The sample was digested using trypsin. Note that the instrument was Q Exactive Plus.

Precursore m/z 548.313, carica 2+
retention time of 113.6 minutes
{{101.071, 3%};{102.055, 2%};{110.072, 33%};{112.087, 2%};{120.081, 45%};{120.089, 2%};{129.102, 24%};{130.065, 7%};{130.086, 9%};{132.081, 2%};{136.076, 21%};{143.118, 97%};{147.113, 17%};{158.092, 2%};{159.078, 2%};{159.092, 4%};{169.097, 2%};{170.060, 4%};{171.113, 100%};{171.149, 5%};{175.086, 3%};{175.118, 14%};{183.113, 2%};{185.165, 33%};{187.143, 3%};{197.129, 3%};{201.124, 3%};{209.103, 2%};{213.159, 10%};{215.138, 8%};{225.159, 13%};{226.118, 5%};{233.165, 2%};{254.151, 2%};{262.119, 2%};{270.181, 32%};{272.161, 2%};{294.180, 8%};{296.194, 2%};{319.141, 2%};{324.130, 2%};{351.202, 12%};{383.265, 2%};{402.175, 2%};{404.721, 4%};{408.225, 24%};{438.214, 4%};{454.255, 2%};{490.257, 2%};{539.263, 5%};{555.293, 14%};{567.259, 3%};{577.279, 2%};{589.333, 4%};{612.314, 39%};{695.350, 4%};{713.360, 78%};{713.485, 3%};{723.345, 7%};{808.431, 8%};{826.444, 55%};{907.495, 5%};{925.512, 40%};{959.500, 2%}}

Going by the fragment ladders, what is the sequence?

Precursor: m/z 548.313; charge: 2+; neutral mass: 1094.611 Da.

y series, read from the C-terminus, beginning at water plus a proton (19.018):
y1 147.113: +128.095 = K
y2 294.180: +147.067 = F
y3 351.202: +57.022 = G
y4 408.225: +57.023 = G
y5 555.293: +147.068 = F
y6 612.314: +57.021 = G
y7 713.360: +101.046 = T
y8 826.444: +113.084 = L/I
y9 925.512: +99.068 = V
Between the last y ion and the whole peptide (MH+): 170.11 = a gap that may be A + V, or G + L/I (this step gives no order)

b series from the N-terminal end, starting value H+ (1.007):
b2 171.113: +170.106 = a gap that may be A + V, or G + L/I (this step gives no order)
b3 270.181: +99.068 = V
b4 383.265: +113.084 = L/I

These steps get as far as [170.106]VLTGFGGFK, leaving the gaps open. L stands for leucine or isoleucine, which have the same mass.

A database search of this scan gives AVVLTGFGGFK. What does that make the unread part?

AV weighs 170.106, for the gap of 170.106.
Calculated mass 1094.612 Da; observed 1094.611 Da.

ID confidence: 0.99
Assignments: 147.11 (y1 +K); 294.18 (y2 +F); 351.20 (y3 +G); 408.23 (y4 +G); 555.29 (y5 +F); 612.31 (y6 +G); 713.36 (y7 +T); 826.44 (y8 +L); 925.51 (y9 +V); 171.11 (b2 +AV); 270.18 (b3 +V); 383.27 (b4 +L); 129.10 (y1-18); 130.09 (y1-17); 695.35 (y7-18); 808.43 (y8-18); 404.72 (y8-18^2); 907.50 (y9-18); 454.26 (y9-18^2); 143.12 (a2); 185.17 (internal VL-28); 187.14 (internal LT-28); 197.13 (internal LT-18); 213.16 (internal VL); 215.14 (internal LT); 254.15 (internal LTG-18); 262.12 (internal GFG); 272.16 (internal LTG); 319.14 (internal GFGG); 120.08 (Imm-F)